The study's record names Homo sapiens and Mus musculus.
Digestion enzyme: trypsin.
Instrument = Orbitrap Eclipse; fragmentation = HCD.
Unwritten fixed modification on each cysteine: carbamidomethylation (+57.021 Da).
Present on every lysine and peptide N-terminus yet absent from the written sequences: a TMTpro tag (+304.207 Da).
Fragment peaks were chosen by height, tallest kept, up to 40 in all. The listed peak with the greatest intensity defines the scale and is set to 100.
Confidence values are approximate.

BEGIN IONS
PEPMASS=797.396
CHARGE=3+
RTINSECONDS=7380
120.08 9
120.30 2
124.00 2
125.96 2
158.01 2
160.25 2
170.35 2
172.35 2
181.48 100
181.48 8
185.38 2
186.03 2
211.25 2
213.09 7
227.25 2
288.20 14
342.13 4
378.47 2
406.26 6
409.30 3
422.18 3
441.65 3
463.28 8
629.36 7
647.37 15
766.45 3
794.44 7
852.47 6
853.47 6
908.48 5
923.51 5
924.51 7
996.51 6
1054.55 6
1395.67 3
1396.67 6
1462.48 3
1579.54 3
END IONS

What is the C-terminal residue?
Arginine [R].

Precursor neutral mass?
A neutral mass of 2389.166 Da follows from (m/z − 1.00728) × 3.

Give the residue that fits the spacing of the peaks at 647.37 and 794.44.
The residue matching the gap of 147.07 is phenylalanine (F), residue mass 147.07.

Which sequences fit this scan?
* TGPSFNSPDEMAAQLHDLR: confident

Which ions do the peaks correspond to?
647.37 [b4], 288.20 [y2], 120.08 [imm F], 463.28 [b2], 629.36 [b4-H2O], 794.44 [b5], 1054.55 [y9], 406.26 [b1], 852.47 [y7], 923.51 [y8], 908.48 [b6], 342.13 [internal-PDE], 1395.67 [y12], 766.45 [a5]

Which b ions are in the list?
b1, b2, b4, b5 and b6.